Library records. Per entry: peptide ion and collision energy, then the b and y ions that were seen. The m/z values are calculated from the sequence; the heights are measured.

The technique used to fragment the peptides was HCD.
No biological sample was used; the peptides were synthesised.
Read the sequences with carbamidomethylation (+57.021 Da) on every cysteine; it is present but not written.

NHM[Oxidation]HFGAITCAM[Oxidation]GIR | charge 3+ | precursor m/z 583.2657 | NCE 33
<peaks>
175.119/397 "y1+"
252.109/282 "b2+"
268.605/112 "b4++"
288.203/68 "y2+"
342.140/133 "b5++"
345.224/293 "y3+"
370.650/999 "b6++"
399.145/103 "b3+"
406.169/991 "b7++"
462.711/138 "b8++"
492.260/239 "y4+"
536.203/468 "b4+"
563.297/509 "y5+"
683.272/66 "b5+"
740.293/98 "b6+"
748.844/42 "y13++"
811.330/541 "b7+"
924.414/156 "b8+"
1065.518/38 "y10+"
</peaks>

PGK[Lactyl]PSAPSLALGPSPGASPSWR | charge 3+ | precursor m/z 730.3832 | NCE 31
<peaks>
155.081/387 "b2+"
175.119/442 "y1+"
178.102/10 "b3++"
270.145/36 "b5++"
305.663/14 "b6++"
355.198/450 "b3+"
361.198/64 "y2+"
397.706/103 "b8++"
429.217/876 "y8++"
448.230/62 "y3+"
472.733/71 "y9++"
489.766/159 "b10++"
521.259/213 "y10++"
539.282/35 "b5+"
545.283/160 "y4+"
549.770/129 "y11++"
606.312/135 "y12++"
610.320/569 "b6+"
623.346/31 "b13++"
632.315/284 "y5+"
641.831/40 "y13++"
703.352/125 "y6+"
707.372/170 "b7+"
715.388/60 "b15++"
760.374/214 "y7+"
779.417/21 "b17++"
794.404/443 "b8+"
857.426/999 "y8+"
907.488/126 "b9+"
917.976/52 "y19++"
944.458/243 "y9+"
978.525/258 "b10+"
1041.511/669 "y10+"
1091.609/154 "b11+"
1098.533/663 "y11+"
1148.631/165 "b12+"
1211.617/92 "y12+"
1282.654/33 "y13+"
1332.716/20 "b14+"
1579.823/6 "y16+"
</peaks>

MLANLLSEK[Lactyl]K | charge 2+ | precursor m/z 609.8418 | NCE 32
<peaks>
147.113/120 "y1+"
245.132/8 "b2+"
338.697/4 "y5++"
395.239/85 "y6++"
430.212/172 "b4+"
476.271/144 "y3+"
543.296/73 "b5+"
563.304/531 "y4+"
656.380/6 "b6+"
676.388/757 "y5+"
743.412/5 "b7+"
789.472/999 "y6+"
1087.636/163 "y9+"
</peaks>

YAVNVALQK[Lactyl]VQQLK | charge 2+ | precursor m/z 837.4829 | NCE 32
<peaks>
147.113/524 "y1+"
235.108/999 "b2+"
260.197/247 "y2+"
334.176/197 "b3+"
388.255/138 "y3+"
448.219/426 "b4+"
472.282/50 "y7++"
516.314/416 "y4+"
528.824/27 "y8++"
547.287/250 "b5+"
615.382/317 "y5+"
618.325/140 "b6+"
707.888/14 "b12++"
731.409/14 "b7+"
764.430/19 "b13++"
815.499/500 "y6+"
859.467/53 "b8+"
943.557/591 "y7+"
1056.641/578 "y8+"
1059.583/91 "b9+"
1127.678/844 "y9+"
1158.652/10 "b10+"
1226.747/182 "y10+"
1340.790/229 "y11+"
1439.858/18 "y12+"
1510.895/4 "y13+"
</peaks>

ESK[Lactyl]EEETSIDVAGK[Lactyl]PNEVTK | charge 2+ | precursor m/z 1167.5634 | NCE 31
<peaks>
147.113/94 "y1+"
248.160/83 "y2+"
347.229/60 "y3+"
417.198/258 "b3+"
476.271/46 "y4+"
546.241/53 "b4+"
590.314/48 "y5+"
610.762/38 "b10++"
615.322/30 "y11++"
675.283/109 "b5+"
687.367/999 "y6+"
887.483/23 "y7+"
905.373/15 "b7+"
944.505/230 "y8+"
1015.542/389 "y9+"
1114.610/89 "y10+"
1220.516/20 "b10+"
1229.637/279 "y11+"
1319.585/54 "b11+"
1342.721/66 "y12+"
1390.622/25 "b12+"
1429.753/167 "y13+"
1530.801/195 "y14+"
1659.844/77 "y15+"
1788.886/29 "y16+"
1917.929/7 "y17+"
</peaks>

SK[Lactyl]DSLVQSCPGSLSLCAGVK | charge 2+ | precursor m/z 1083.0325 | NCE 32
<peaks>
147.113/91 "y1+"
246.181/28 "y2+"
288.155/630 "b2+"
303.203/169 "y3+"
374.240/170 "y4+"
403.182/999 "b3+"
490.214/409 "b4+"
534.270/9 "y5+"
603.298/487 "b5+"
702.367/400 "b6+"
732.353/7 "y14++"
734.387/38 "y7+"
759.859/15 "b14++"
830.425/85 "b7+"
917.457/91 "b8+"
931.935/13 "b17++"
939.458/15 "y18++"
991.524/104 "y10+"
1248.608/11 "y12+"
1562.766/32 "y15+"
1762.883/33 "y17+"
1877.910/27 "y18+"
</peaks>

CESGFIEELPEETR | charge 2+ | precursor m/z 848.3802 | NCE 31
<peaks>
175.119/477 "y1+"
276.167/281 "y2+"
290.081/423 "b2+"
377.113/260 "b3+"
405.209/150 "y3+"
434.134/102 "b4+"
501.741/15 "y8++"
534.252/95 "y4+"
581.202/105 "b5+"
631.305/999 "y5+"
660.328/114 "y11++"
694.286/63 "b6+"
744.389/370 "y6+"
823.329/14 "b7+"
873.431/295 "y7+"
952.372/11 "b8+"
1002.474/811 "y8+"
1065.456/8 "b9+"
1115.558/581 "y9+"
1262.626/182 "y10+"
1319.648/226 "y11+"
1406.680/318 "y12+"
1535.722/4 "y13+"
</peaks>